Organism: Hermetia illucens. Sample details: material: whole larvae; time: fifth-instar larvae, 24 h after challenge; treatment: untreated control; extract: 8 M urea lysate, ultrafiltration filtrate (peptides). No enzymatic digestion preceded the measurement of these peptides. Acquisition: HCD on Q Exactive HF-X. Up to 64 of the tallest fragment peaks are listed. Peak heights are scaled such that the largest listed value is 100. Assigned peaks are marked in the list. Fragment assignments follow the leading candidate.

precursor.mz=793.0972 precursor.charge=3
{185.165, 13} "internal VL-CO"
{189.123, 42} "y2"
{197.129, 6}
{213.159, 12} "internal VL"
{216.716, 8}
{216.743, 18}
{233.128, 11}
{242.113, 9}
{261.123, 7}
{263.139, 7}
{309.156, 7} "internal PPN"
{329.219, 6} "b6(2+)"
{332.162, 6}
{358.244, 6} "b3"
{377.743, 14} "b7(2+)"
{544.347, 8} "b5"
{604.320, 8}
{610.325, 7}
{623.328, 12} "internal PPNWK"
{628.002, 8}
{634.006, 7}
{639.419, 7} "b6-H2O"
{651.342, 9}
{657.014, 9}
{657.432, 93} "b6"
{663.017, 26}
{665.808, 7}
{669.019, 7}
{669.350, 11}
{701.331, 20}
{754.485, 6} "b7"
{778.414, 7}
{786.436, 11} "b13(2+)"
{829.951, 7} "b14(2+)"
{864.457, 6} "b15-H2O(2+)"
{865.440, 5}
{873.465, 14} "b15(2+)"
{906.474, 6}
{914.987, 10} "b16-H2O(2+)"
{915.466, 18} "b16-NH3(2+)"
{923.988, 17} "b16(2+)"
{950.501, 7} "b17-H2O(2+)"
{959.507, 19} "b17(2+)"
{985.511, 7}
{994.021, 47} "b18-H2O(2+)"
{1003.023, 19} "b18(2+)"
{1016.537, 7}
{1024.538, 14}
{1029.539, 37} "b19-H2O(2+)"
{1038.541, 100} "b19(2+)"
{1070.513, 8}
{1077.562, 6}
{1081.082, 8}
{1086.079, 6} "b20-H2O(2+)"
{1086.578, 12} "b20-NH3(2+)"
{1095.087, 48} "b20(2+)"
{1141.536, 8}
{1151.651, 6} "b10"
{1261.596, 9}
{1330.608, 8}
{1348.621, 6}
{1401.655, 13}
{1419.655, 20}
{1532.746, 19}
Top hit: KTKSVLPPNWKYESSTASALVA
Assignment confidence: 99%
Error: +0.4 ppm; Share of listed intensity explained: 64%; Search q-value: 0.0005; From protein: Small ribosomal subunit protein uS15 (HERILL_LOCUS16036, A0A7R8V7W8); Position in protein: 130-151; Taxon: Hermetia illucens; Residues whose order the peaks leave open: K1-K3, S4-V5, P8-W10, K11-E13, V21-A22